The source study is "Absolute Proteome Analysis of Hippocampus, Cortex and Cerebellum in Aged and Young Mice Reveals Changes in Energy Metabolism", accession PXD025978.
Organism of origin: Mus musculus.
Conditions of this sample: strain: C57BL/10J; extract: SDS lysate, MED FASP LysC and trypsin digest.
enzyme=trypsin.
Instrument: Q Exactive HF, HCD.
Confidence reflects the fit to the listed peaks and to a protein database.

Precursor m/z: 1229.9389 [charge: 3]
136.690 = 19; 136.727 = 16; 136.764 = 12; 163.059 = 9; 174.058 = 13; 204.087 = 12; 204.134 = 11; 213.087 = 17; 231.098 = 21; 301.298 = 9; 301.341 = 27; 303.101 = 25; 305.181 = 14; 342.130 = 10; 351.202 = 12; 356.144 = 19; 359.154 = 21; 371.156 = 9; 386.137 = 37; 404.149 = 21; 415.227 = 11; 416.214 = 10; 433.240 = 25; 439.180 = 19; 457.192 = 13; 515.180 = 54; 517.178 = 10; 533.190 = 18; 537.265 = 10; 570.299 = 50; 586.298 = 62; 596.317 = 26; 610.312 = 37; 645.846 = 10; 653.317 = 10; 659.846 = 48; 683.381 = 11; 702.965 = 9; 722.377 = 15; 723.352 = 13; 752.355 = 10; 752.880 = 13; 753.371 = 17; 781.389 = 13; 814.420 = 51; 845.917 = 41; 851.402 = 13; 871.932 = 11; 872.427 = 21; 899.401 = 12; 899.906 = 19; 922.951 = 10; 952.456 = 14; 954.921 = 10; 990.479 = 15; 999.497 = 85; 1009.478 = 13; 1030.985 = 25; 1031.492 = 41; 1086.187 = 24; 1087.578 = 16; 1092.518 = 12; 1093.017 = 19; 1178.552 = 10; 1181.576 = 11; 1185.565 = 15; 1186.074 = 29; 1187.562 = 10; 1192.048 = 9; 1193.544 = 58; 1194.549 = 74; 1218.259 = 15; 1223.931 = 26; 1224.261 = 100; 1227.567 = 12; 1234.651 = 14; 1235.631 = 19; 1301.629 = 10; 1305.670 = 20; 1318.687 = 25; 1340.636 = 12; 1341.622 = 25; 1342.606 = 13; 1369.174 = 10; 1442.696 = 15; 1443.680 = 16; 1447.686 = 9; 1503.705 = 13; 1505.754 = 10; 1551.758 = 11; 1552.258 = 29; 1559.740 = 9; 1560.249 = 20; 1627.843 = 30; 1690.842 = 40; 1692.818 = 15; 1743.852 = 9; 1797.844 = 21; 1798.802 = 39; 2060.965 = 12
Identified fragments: 1224.261 = parent-NH3 3+ | 999.497 = y18 2+ | 586.298 = b6 | 814.420 = y14 2+ | 570.299 = y5 | 659.846 = b13 2+ | 1031.492 = b20 2+ isotope | 845.917 = b16 2+ | 1690.842 = b16 | 610.312 = b12 2+ | 1627.843 = y14 | 1186.074 = y21 2+ isotope | 1552.258 = y28 2+ isotope | 1223.931 = parent-H2O 3+ | 1030.985 = b20 2+ | 433.240 = y4 | 1318.687 = b13 | 872.427 = y15 2+ isotope | 1560.249 = b29 2+ isotope | 1305.670 = y11 | 1093.017 = y20 2+ isotope | 1087.578 = y9 | 990.479 = y18-H2O 2+ | 1185.565 = y21 2+ | 305.181 = y3 | 952.456 = b9 | 1234.651 = y10 | 851.402 = b8 | 781.389 = b15 2+ | 723.352 = b7 | 1009.478 = b10 | 752.880 = b14 2+ | 1092.518 = y20 2+ | 2060.965 = b20 | 1227.567 = b24 2+ | 683.381 = y6 | 871.932 = y15 2+ | 1551.758 = y28 2+ | 415.227 = y4-H2O | 416.214 = y4-NH3 | 922.951 = b18 2+ | 1559.740 = b29 2+ | 371.156 = int. PGTN(deam) | 1192.048 = b23 2+
Putative peptide: SGARVDHQTGPIVWGEPGTN(deam)GQHAFYQLIHQGTK
Estimated probability: 99%
Modified residues: deamidation on N20
Matched intensity: 52%
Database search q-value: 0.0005
Protein: Glucose-6-phosphate isomerase (Gpi, P06745)
Location: 367-400
Organism: Mus musculus
Stretches of unproven order: S1-D6, P11-I12, P17-G18, G21-H23, Y26-L28, G32-K34